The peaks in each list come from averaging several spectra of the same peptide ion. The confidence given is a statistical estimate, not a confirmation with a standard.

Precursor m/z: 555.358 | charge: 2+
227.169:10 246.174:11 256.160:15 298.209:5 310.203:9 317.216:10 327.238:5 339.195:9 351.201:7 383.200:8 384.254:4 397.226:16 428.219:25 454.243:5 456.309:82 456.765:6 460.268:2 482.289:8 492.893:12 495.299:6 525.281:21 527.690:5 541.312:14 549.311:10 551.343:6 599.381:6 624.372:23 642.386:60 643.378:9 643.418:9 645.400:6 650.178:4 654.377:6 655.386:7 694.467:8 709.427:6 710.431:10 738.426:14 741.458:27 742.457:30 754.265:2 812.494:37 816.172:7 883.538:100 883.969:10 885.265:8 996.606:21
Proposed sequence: ILAAVWPIVK
Match probability: 99%
Modified residues: none | Bond coverage: 7 of 9 | Stretches of unproven order: P7-I8, V9-K10
Matched peaks: b2 = 227.17, y2 = 246.17, internal LAA = 256.16, b3 = 298.21, internal PIV = 310.20, internal VWP = 383.20, internal AAVW = 428.22, internal AVWP = 454.24, y4 = 456.31, y5 = 642.39, b6 = 654.38, y6 = 741.46, y7 = 812.49, y8 = 883.54, y9 = 996.61

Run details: This sample is of Zea mays origin. For these spectra the fragmentation method was CID.